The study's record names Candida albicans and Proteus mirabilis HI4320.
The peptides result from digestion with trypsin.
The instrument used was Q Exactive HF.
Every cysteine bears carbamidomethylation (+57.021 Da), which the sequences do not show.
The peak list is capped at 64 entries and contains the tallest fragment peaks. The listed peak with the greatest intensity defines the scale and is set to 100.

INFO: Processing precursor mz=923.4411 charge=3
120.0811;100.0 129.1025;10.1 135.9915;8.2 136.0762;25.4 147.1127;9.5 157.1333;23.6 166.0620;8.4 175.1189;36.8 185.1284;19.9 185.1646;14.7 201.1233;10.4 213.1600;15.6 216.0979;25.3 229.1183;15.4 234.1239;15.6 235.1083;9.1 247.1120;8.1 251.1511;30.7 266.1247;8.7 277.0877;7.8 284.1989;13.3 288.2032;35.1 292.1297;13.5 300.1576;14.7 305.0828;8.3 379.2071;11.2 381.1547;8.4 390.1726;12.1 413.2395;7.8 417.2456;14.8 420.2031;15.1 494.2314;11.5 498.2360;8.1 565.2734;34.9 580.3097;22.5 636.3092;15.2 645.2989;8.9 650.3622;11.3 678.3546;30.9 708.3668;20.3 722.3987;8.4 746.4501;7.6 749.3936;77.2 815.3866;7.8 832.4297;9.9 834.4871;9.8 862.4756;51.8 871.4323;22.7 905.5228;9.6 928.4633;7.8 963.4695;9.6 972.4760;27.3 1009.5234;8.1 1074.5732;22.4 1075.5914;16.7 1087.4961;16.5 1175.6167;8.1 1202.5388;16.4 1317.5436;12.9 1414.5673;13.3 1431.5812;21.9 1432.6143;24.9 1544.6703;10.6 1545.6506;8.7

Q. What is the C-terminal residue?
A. It is arginine (R).

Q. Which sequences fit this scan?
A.
1. IHQDAIALFSQLNDDDTYQYELR 99%

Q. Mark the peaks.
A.
- imm F, 120.0811
- imm Y, 136.0762
- int(AI-CO), 157.1333
- y1, 175.1189
- int(AI), 185.1284
- int(SQ), 216.0979
- int(FS), 235.1083
- b2, 251.1511
- int(HQ), 266.1247
- y2, 288.2032
- int(YQ), 292.1297
- int(DAI), 300.1576
- b3, 379.2071
- y3, 417.2456
- b4, 494.2314
- b5, 565.2734
- y4, 580.3097
- a6, 650.3622
- b6, 678.3546
- y5, 708.3668
- b7, 749.3936
- a8, 834.4871
- b8, 862.4756
- y6, 871.4323
- y7, 972.4760
- y8, 1087.4961
- y9, 1202.5388
- y10, 1317.5436
- y11-NH3, 1414.5673
- y11, 1431.5812
- y12, 1544.6703

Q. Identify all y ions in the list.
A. y1, y2, y3, y4, y5, y6, y7, y8, y9, y10, y11 and y12.